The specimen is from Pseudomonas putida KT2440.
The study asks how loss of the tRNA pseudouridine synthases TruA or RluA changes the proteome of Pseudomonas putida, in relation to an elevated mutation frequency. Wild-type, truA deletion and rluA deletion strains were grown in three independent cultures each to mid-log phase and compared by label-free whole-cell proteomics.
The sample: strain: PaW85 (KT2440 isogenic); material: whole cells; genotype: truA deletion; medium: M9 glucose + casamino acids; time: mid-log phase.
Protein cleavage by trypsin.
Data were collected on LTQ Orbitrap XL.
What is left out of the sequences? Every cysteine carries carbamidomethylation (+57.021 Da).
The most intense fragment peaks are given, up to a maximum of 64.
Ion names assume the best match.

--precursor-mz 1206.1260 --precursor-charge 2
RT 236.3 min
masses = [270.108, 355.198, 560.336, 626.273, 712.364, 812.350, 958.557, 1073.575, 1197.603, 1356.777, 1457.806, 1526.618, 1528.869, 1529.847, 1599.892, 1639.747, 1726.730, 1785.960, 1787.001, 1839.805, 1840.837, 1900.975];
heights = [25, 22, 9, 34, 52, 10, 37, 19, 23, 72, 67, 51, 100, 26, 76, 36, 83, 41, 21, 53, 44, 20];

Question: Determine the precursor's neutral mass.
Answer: 2410.237 Da, which is the difference m/z − 1.00728 multiplied by 2.

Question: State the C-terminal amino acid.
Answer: Residue: lysine (K).

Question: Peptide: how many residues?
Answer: Length: 23 residues.

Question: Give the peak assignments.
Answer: y5 at 560.336, y9 at 958.557, y10 at 1073.575, y13 at 1356.777, y14 at 1457.806, y16 at 1599.892, y17 at 1785.960, y18 at 1900.975, b3 at 270.108, b6 at 626.273, b7 at 812.350, b16 at 1639.747, precursor-NH3(2+) at 1197.603

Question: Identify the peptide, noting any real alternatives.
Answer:
- GPDIQDWAATGLLDADVLKDVAK, 90%
- GPDIQDWAATGLLDGDVLKEVAK, 5%